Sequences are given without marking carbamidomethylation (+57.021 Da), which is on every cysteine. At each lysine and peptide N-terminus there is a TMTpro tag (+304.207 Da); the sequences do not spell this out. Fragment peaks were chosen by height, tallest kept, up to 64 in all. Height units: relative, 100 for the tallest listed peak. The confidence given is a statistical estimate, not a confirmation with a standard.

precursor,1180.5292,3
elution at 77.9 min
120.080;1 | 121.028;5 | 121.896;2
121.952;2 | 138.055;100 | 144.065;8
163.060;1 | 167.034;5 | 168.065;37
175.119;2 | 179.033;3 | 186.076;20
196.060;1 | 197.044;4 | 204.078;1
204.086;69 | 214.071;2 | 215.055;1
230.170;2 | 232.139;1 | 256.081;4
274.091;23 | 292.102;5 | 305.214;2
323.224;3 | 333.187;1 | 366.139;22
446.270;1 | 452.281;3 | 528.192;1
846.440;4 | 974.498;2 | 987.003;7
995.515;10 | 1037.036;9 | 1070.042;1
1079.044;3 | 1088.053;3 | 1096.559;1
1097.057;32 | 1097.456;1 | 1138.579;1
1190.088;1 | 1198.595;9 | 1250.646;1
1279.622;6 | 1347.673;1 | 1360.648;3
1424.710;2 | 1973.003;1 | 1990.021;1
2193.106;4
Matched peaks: immonium F (120.08); oxonium HexNAc fragment (138.06); oxonium HexNAc fragment (144.07); oxonium HexNAc-2H2O (168.07); y1 (175.12); oxonium HexNAc-H2O (186.08); oxonium HexNAc (204.09); y2 (232.14); oxonium NeuAc-H2O (274.09); oxonium NeuAc (292.10); whole tag (305.21); y3 (333.19); oxonium HexHexNAc (366.14); y4 (446.27); b1 (452.28); oxonium Hex2HexNAc (528.19); y8 (846.44); y9 (974.50); Y0++ (995.52); Y1++ (1097.06); Y2++ (1198.60); y11 (1250.65); Y3++ (1279.62); Y4++ (1360.65); y13 (1424.71); Y0 (1990.02); Y1 (2193.11)
Best candidate: FN(HexNAc3Hex4NeuAc1)SSYLQGTNQITGR with an M+1 precursor (90%)
Mods: an N-glycan of composition HexNAc3Hex4NeuAc1 on N2; Chemical formula: C139[13C]7H233N27[15N]2O71; Share of listed intensity explained: 85%; Backbone bonds with an ion: 9 of 14; From protein: Apolipoprotein B-100 (APOB, P04114); Residues: 1522-1536; Taxon: Homo sapiens; Neutral mass: 3538.566 Da (M+1 peak)

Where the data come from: The material is from Homo sapiens. Cleavage enzyme: trypsin. Mass spectrometer: Orbitrap Exploris 480. Fragmentation method: HCD.